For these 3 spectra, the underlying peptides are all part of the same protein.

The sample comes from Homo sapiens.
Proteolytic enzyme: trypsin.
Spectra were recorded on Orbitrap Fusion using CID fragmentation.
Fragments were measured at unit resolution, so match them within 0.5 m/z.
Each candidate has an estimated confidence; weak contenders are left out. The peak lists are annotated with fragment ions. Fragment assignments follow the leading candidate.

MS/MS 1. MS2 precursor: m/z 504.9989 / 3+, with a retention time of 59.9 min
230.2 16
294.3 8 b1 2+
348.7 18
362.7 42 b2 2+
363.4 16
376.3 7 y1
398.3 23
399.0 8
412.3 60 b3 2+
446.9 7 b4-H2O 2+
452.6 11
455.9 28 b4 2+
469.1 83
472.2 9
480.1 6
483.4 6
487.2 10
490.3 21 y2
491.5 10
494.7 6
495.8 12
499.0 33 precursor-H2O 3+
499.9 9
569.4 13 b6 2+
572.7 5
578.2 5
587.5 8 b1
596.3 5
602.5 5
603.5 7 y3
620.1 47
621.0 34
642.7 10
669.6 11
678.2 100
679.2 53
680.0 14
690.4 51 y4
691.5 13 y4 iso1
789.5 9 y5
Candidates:
- (+229.16)-K(+229.16)HVSLNK(+229.16): 99%

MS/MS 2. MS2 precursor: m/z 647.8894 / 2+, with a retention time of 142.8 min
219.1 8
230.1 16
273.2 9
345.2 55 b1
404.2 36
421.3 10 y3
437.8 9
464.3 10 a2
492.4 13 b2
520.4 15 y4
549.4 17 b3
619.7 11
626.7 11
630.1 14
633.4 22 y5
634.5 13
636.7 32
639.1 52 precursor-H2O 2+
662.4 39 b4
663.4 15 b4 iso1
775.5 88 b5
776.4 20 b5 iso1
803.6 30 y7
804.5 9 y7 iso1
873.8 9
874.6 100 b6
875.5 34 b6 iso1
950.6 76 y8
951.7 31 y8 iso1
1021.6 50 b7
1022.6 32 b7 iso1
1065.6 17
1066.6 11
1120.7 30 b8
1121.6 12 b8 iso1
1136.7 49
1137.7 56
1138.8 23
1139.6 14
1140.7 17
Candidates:
- (+229.16)-DFGLLVFVR: 99%

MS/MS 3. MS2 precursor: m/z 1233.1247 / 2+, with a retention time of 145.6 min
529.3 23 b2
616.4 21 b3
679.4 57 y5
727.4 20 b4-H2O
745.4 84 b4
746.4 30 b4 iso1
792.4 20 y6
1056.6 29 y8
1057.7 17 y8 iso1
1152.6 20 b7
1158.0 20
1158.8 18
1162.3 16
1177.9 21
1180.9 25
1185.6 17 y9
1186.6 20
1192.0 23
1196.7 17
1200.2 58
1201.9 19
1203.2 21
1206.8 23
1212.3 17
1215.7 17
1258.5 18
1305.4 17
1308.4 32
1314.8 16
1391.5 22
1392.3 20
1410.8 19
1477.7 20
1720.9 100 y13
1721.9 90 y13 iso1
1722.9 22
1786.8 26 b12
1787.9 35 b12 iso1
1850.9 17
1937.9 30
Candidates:
- (+229.16)-IWSEPFYQETYLPYMIR: 99%

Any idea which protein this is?
DNA-dependent protein kinase catalytic subunit (PRKDC, P78527).